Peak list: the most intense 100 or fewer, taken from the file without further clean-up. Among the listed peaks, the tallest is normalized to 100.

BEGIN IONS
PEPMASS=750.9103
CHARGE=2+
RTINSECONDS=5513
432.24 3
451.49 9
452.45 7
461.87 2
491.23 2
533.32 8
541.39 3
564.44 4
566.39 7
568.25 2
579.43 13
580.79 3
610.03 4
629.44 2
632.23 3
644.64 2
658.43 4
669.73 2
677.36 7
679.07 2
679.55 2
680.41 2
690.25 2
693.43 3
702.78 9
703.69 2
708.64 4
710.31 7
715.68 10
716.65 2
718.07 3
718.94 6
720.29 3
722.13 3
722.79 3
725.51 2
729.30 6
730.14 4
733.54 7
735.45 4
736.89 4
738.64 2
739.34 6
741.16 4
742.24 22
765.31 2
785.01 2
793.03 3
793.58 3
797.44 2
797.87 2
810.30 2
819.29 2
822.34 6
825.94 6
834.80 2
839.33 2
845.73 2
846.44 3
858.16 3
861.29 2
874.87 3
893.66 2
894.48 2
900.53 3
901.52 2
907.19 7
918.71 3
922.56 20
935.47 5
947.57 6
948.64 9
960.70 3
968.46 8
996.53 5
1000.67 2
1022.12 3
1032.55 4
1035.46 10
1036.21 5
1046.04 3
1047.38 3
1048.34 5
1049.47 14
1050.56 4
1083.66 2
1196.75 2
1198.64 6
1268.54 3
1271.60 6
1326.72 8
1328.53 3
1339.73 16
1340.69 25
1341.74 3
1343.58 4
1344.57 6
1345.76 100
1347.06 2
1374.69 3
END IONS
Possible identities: {"[TMTpro]-FNLNELYQR": "99%"}
Calculated mass: 1499.8057 Da | Organism: Mus musculus | Measured neutral mass: 1499.806 Da | Termini: one end was not made by the enzyme
Peak labels:
566.39 b2
579.43 y4
679.55 b3
742.24 precursor-H2O^2
793.58 b4
922.56 b5
935.47 y7
1032.55 y8-NH3
1035.46 b6
1049.47 y8
1050.56 y8 iso1
1198.64 b7
1326.72 b8

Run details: This one is from Mus musculus. Conditions of this sample: material: retina; mixed conditions: nine mouse strains at 4, 12 and 18 months, both sexes, plus pooled carrier channel. The digest was prepared with trypsin. The instrument in this experiment was Orbitrap Eclipse; ions were fragmented by CID. Fragments were measured at unit resolution, so match them within 0.5 m/z.